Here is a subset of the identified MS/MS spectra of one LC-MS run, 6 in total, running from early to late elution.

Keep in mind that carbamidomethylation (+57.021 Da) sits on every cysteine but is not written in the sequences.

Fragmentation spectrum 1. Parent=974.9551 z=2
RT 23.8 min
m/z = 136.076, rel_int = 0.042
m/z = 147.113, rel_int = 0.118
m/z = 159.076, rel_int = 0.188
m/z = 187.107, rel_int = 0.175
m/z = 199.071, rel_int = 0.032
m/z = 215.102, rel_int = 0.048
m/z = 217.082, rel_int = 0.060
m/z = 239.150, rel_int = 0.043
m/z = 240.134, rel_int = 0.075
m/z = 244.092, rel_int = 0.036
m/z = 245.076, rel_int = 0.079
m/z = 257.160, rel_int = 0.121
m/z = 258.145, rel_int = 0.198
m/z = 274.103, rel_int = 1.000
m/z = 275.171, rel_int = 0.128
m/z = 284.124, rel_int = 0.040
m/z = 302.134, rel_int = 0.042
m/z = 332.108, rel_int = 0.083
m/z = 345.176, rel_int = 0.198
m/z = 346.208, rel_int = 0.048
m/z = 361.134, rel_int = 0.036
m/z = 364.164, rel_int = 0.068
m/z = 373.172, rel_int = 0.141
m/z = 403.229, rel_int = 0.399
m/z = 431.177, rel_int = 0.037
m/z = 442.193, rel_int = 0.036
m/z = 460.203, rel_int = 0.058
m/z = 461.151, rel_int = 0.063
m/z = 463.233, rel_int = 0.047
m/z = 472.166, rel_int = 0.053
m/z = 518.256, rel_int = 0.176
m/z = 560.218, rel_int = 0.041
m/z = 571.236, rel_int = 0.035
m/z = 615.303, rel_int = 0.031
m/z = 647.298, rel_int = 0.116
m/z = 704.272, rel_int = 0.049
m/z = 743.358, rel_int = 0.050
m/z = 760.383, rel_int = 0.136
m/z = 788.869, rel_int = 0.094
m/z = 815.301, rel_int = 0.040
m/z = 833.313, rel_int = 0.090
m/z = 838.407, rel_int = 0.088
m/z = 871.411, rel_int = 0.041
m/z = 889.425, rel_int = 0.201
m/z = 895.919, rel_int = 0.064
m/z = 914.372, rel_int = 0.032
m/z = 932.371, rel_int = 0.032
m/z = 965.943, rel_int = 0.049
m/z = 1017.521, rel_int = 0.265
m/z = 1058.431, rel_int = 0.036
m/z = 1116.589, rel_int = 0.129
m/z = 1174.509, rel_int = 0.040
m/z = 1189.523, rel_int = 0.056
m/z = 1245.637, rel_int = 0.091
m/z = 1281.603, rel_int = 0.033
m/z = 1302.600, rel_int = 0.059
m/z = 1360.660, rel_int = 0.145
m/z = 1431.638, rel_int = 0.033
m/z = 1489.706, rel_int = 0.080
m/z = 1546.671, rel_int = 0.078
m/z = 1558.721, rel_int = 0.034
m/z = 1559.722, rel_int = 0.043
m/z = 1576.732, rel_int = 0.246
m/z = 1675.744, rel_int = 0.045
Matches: {"SADVSEDEVKELEDGAQK": "almost certain"}
Theoretical neutral mass: 1947.8909 Da
Cleavages seen: 16 of 17
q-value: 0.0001
Order not shown by the fragments: S1-A2
Fragment annotation:
- y1, 147.113
- b2, 159.076
- int(VS), 187.107
- int(SE-H2O), 199.071
- int(DV), 215.102
- int(SE), 217.082
- int(DGA), 244.092
- int(ED), 245.076
- y2-H2O, 257.160
- y2-NH3, 258.145
- b3, 274.103
- y2, 275.171
- int(DVS-H2O), 284.124
- int(DVS), 302.134
- int(SED), 332.108
- a4, 345.176
- y3, 346.208
- b4, 373.172
- y4, 403.229
- int(DVSE), 431.177
- b5-H2O, 442.193
- b5, 460.203
- int(SEDE), 461.151
- y5, 518.256
- b6-H2O, 571.236
- y6, 647.298
- b7, 704.272
- y7-NH3, 743.358
- y7, 760.383
- y14^2, 788.869
- b8-H2O, 815.301
- b8, 833.313
- y15^2, 838.407
- y8-H2O, 871.411
- y8, 889.425
- y16^2, 895.919
- b9-H2O, 914.372
- prec-H2O^2, 965.943
- y9, 1017.521
- y10, 1116.589
- b11, 1189.523
- y11, 1245.637
- b12, 1302.600
- y12, 1360.660
- b13, 1431.638
- y13, 1489.706
- b14, 1546.671
- y14-H2O, 1558.721
- y14-H2O+i, 1559.722
- y14, 1576.732

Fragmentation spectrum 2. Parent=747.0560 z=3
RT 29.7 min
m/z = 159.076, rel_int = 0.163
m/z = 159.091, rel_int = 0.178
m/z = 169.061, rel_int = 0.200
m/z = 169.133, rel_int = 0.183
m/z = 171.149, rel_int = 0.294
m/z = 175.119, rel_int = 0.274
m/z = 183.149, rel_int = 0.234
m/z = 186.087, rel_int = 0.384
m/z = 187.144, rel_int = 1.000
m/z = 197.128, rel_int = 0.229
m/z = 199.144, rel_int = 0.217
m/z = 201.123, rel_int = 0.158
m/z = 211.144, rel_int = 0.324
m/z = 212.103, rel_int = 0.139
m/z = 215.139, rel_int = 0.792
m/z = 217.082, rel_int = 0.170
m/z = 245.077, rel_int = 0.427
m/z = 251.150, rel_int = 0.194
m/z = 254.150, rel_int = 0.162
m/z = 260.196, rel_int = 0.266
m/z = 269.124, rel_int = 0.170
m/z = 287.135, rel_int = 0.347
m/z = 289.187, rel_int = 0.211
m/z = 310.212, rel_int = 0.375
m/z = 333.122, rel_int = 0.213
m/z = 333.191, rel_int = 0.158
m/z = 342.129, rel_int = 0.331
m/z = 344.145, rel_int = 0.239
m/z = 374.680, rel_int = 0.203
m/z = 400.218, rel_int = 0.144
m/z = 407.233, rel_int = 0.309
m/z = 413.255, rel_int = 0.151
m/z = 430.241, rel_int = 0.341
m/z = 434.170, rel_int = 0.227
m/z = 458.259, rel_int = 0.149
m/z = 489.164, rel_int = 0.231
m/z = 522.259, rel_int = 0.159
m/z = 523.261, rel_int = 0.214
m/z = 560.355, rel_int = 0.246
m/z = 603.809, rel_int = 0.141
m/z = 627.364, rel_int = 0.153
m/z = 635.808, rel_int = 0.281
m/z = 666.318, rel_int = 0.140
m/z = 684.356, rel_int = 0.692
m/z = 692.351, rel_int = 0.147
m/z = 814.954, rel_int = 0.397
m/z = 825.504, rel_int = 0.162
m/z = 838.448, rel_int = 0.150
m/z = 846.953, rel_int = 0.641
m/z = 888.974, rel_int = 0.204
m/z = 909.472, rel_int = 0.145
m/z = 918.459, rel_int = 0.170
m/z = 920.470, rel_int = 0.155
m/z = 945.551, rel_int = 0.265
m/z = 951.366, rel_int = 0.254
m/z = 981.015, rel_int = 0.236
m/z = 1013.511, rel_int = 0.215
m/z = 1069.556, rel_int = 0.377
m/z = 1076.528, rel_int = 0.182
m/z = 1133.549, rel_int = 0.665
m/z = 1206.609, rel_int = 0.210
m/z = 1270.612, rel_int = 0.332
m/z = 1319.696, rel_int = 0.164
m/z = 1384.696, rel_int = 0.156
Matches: {"LTGQM[Oxidation]PLVLHGGTGIPEDM[Oxidation]IK": "almost certain"}
Theoretical neutral mass: 2238.1388 Da
Cleavages seen: 12 of 20
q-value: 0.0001
Order not shown by the fragments: L1-T2, G3-Q4, P6-V8, G12-T13, G14-I15, P16-E17, I20-K21
Fragment annotation:
- a2, 187.144
- b2-H2O, 197.128
- b2, 215.139
- b3-H2O, 254.150
- y2, 260.196
- int(TGQ-H2O), 269.124
- int(TGQ), 287.135
- int(PLV), 310.212
- int(GQM[Oxidation]), 333.122
- int(PED), 342.129
- y6^2, 374.680
- b4, 400.218
- y3, 407.233
- int(TGQM[Oxidation]), 434.170
- y4-CH4SO, 458.259
- int(PEDM[Oxidation]), 489.164
- y4, 522.259
- int(PLVLH), 560.355
- y12-CH4SO^2, 603.809
- y12^2, 635.808
- y6-CH4SO, 684.356
- y13^2, 692.351
- y16-CH4SO^2, 814.954
- b8-H2O, 838.448
- y16^2, 846.953
- y8, 918.459
- y17^2, 920.470
- y11-CH4SO, 1069.556
- y10, 1076.528
- y11, 1133.549
- y12-CH4SO, 1206.609
- y12, 1270.612
- y13-CH4SO, 1319.696

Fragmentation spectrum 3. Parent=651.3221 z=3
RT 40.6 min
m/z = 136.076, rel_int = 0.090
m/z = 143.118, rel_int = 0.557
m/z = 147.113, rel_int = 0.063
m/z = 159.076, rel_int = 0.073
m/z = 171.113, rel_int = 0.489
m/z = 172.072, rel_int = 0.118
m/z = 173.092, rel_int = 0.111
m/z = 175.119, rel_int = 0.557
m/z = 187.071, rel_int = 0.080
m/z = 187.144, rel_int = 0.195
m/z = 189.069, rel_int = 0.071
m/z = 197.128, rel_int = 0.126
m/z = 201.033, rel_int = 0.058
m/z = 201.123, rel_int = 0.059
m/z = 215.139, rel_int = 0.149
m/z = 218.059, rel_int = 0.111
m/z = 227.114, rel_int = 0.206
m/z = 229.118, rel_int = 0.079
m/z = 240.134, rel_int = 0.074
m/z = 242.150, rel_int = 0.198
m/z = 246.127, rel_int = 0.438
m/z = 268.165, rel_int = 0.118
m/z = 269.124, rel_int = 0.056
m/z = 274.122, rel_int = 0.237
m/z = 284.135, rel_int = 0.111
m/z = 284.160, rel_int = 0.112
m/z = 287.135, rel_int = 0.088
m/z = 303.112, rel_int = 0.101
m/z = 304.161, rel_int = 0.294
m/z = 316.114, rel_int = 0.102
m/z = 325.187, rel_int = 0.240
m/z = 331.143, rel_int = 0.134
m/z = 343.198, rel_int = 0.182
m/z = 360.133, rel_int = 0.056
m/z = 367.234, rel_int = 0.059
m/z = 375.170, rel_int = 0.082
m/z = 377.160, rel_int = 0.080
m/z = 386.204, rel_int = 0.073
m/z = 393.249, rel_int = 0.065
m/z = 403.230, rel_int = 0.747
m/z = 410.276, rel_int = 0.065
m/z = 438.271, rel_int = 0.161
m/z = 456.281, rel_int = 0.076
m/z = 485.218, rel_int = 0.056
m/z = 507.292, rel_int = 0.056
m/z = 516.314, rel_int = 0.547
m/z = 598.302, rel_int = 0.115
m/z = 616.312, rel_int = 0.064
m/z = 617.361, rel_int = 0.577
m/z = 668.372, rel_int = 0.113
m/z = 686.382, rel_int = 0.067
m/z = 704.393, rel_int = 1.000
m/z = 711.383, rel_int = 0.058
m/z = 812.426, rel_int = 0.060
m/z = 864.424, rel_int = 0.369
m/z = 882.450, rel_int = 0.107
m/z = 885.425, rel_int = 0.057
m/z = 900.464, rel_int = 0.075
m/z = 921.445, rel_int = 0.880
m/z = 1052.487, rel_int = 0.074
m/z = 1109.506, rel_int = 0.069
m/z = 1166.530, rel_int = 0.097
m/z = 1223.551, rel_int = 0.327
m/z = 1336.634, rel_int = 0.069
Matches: {"GLATLCIGGGMGCSTIVER": "almost certain"}
Theoretical neutral mass: 1950.9325 Da
Cleavages seen: 17 of 18
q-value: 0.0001
Order not shown by the fragments: G1-L2
Fragment annotation:
- a2, 143.118
- b2, 171.113
- int(GGG), 172.072
- int(AT), 173.092
- y1, 175.119
- int(TL-CO), 187.144
- int(GM), 189.069
- int(TL-H2O), 197.128
- int(VE-CO), 201.123
- int(TL), 215.139
- int(GC), 218.059
- int(VE), 229.118
- b3, 242.150
- int(LC-CO), 246.127
- int(LC), 274.122
- y2-NH3, 287.135
- int(GGGM), 303.112
- y2, 304.161
- b4-H2O, 325.187
- int(CIG), 331.143
- b4, 343.198
- int(TLC), 375.170
- y3-NH3, 386.204
- y3, 403.230
- b5-H2O, 438.271
- b5, 456.281
- y4, 516.314
- b6-H2O, 598.302
- b6, 616.312
- y5, 617.361
- y6-H2O, 686.382
- y6, 704.393
- b7-H2O, 711.383
- y7, 864.424
- b10-H2O, 882.450
- b10, 900.464
- y8, 921.445
- y9, 1052.487
- y10, 1109.506
- y11, 1166.530
- y12, 1223.551
- y13, 1336.634

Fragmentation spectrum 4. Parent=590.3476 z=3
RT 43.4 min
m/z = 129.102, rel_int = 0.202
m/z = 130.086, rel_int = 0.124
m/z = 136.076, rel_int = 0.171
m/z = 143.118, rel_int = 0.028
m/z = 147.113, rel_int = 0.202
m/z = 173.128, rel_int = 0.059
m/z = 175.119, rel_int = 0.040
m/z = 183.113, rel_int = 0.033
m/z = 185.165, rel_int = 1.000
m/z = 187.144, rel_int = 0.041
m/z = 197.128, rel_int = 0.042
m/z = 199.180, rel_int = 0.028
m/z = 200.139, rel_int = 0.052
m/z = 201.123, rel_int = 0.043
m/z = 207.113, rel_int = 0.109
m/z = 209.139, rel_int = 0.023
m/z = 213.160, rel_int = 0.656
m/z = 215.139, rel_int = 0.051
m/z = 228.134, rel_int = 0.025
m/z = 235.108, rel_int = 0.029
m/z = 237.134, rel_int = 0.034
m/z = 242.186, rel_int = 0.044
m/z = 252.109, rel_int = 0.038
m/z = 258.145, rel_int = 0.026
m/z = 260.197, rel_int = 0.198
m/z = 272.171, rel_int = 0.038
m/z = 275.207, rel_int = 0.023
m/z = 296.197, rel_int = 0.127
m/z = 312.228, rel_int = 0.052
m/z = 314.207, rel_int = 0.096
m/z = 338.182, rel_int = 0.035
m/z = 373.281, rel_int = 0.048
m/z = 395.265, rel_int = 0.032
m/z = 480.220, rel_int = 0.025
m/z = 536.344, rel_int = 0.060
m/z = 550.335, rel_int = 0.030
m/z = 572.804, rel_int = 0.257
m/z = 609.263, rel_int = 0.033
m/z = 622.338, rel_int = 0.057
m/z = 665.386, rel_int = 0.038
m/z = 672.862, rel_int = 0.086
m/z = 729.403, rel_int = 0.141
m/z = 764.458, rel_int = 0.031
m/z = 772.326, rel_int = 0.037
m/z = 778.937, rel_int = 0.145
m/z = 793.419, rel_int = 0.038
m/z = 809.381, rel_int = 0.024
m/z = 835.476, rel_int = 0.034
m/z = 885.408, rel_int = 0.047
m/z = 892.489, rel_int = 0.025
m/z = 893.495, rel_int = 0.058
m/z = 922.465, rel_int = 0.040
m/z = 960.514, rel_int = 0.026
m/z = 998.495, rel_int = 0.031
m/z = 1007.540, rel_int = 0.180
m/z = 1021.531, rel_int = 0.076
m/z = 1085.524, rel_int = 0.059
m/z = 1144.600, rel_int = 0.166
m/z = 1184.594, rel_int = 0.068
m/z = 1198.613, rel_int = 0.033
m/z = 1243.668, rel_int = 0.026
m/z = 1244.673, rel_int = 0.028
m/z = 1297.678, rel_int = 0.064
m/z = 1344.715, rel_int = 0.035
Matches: {"VLVLTVHNEVEYLLK": "almost certain"}
Theoretical neutral mass: 1768.0135 Da
Cleavages seen: 14 of 14
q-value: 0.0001
Order not shown by the fragments: none
Fragment annotation:
- y1-H2O, 129.102
- y1-NH3, 130.086
- Y immonium, 136.076
- y1, 147.113
- int(TV-CO), 173.128
- int(TV-H2O), 183.113
- a2, 185.165
- y3^2, 187.144
- int(LT-H2O), 197.128
- int(TV), 201.123
- int(VH-CO), 209.139
- b2, 213.160
- int(LT), 215.139
- int(VH), 237.134
- y2-H2O, 242.186
- int(HN), 252.109
- y2, 260.197
- int(VLT-H2O), 296.197
- b3, 312.228
- int(VLT), 314.207
- int(TVH), 338.182
- y3, 373.281
- int(VHNE), 480.220
- y4, 536.344
- y9^2, 572.804
- y10^2, 622.338
- y5, 665.386
- y11^2, 672.862
- y12^2, 729.403
- y6, 764.458
- y13^2, 778.937
- y14^2, 835.476
- y7, 893.495
- y8, 1007.540
- y9, 1144.600
- y10, 1243.668
- y10+i, 1244.673
- y11, 1344.715

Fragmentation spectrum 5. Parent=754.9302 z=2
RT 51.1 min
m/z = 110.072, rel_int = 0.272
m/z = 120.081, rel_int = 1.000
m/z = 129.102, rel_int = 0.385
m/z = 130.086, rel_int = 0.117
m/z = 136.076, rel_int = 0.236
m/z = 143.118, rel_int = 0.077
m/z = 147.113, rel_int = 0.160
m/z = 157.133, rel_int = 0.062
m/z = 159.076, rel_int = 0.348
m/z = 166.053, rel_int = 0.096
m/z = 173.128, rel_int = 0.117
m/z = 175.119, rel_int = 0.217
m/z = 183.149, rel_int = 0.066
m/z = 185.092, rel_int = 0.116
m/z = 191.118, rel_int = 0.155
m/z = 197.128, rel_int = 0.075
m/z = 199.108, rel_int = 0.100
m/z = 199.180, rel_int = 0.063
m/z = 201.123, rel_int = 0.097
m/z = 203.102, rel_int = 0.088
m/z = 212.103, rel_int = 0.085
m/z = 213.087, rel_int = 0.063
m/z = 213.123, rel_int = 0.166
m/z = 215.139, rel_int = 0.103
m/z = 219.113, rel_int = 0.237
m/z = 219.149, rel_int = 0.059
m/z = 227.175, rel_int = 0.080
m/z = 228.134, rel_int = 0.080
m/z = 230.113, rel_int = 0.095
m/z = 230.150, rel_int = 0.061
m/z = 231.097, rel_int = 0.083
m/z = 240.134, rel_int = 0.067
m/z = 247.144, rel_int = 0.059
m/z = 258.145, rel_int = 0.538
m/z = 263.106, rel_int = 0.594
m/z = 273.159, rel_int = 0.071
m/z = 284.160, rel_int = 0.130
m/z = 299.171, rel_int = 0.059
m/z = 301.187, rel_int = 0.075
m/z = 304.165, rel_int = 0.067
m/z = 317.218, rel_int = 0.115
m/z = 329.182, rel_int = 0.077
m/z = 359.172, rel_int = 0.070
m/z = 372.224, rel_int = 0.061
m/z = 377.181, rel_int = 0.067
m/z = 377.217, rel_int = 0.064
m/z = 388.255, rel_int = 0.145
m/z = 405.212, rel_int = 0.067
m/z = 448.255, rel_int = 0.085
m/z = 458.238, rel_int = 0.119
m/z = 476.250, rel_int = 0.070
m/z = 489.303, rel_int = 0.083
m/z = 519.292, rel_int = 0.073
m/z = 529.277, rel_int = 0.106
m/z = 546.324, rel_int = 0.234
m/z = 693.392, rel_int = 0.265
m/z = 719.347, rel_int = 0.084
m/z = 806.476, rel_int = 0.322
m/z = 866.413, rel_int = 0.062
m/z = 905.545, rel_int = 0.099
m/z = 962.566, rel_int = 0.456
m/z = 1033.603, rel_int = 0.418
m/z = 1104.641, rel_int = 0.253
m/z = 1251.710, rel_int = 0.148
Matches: {"TGVFAAGVLFGTAGIK": "almost certain"}
Theoretical neutral mass: 1507.8399 Da
Cleavages seen: 13 of 15
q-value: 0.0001
Order not shown by the fragments: T1-G2, G14-I15
Fragment annotation:
- F immonium, 120.081
- y1-H2O, 129.102
- y1-NH3, 130.086
- y1, 147.113
- b2, 159.076
- int(FA-CO), 191.118
- int(GTA-H2O), 212.103
- int(FA), 219.113
- int(VF-CO), 219.149
- int(AGV), 228.134
- int(GTA), 230.113
- a3, 230.150
- b3-H2O, 240.134
- int(VF), 247.144
- b3, 258.145
- int(AAGV), 299.171
- int(GVF), 304.165
- y3, 317.218
- int(FGTA), 377.181
- a4, 377.217
- y4, 388.255
- b4, 405.212
- a5, 448.255
- b5-H2O, 458.238
- b5, 476.250
- y5, 489.303
- b6-H2O, 529.277
- y6, 546.324
- y7, 693.392
- y8, 806.476
- y9, 905.545
- y10, 962.566
- y11, 1033.603
- y12, 1104.641
- y13, 1251.710

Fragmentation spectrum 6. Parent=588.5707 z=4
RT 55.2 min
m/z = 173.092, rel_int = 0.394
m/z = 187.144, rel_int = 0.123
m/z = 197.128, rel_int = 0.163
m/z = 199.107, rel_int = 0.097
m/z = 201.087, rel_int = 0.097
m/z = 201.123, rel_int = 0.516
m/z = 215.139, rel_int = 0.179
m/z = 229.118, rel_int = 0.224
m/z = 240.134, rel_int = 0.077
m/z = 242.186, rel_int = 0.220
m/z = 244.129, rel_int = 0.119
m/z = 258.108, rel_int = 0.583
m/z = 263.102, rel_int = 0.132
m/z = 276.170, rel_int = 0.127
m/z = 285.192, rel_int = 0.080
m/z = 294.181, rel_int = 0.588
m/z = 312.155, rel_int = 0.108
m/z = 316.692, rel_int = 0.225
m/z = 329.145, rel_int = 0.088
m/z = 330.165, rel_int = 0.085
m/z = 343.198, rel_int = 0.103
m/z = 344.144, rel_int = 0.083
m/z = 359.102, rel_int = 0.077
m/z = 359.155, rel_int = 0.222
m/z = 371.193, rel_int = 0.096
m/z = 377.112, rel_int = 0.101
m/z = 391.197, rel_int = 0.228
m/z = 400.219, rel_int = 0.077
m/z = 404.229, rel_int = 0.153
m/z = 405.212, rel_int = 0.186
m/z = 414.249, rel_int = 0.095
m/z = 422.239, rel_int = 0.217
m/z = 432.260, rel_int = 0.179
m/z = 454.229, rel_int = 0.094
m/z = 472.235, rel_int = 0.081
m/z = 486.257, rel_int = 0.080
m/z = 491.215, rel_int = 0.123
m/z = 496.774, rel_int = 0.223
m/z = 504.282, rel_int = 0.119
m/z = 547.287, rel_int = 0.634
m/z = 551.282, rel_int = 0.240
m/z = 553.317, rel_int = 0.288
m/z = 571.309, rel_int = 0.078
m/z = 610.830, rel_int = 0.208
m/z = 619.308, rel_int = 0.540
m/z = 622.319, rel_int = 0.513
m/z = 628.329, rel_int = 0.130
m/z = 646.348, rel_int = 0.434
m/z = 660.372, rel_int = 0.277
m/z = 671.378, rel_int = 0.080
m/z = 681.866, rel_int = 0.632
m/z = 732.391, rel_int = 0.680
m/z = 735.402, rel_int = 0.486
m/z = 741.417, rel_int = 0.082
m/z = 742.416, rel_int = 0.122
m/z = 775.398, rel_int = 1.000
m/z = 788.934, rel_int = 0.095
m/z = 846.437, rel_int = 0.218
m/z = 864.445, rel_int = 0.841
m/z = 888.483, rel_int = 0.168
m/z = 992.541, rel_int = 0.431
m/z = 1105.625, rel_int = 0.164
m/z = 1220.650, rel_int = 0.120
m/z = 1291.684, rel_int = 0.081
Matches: {"GVKFDIDLTAADLKELAEQFK": "almost certain"}
Theoretical neutral mass: 2350.2420 Da
Cleavages seen: 17 of 20
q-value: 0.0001
Order not shown by the fragments: G1-K3, F20-K21
Fragment annotation:
- int(TA), 173.092
- int(LT-CO), 187.144
- int(LT-H2O), 197.128
- int(AE), 201.087
- int(DI-CO), 201.123
- int(LT), 215.139
- int(DI), 229.118
- int(LK), 242.186
- int(TAA), 244.129
- int(EQ), 258.108
- int(FD), 263.102
- y2-H2O, 276.170
- b3, 285.192
- y2, 294.181
- int(DLT-H2O), 312.155
- int(AEQ), 329.145
- int(DLT), 330.165
- int(DID), 344.144
- int(TAAD), 359.155
- int(AADL), 371.193
- int(KFD), 391.197
- y3-H2O, 404.229
- y3-NH3, 405.212
- b4-H2O, 414.249
- y3, 422.239
- b4, 432.260
- int(DLKE), 486.257
- int(FDID), 491.215
- y8^2, 496.774
- int(KFDI), 504.282
- b5, 547.287
- y4, 551.282
- y9^2, 553.317
- y10^2, 610.830
- y5, 622.319
- y11^2, 646.348
- b6, 660.372
- y12^2, 681.866
- y13^2, 732.391
- y6, 735.402
- b7, 775.398
- y14^2, 788.934
- y7, 864.445
- b8, 888.483
- y8, 992.541
- y9, 1105.625
- y10, 1220.650
- y11, 1291.684

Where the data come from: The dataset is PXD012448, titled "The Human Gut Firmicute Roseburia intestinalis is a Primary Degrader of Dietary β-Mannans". The sample was obtained from Roseburia intestinalis L1-82. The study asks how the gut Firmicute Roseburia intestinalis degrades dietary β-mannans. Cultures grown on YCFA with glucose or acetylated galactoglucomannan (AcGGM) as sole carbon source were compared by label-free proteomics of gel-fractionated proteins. The sample: strain: L1-82; genome: PRJNA30005; medium: YCFA with 0.5% glucose; time: mid-exponential phase. Proteolysis was carried out with trypsin. Instrument = Q Exactive; fragmentation = HCD.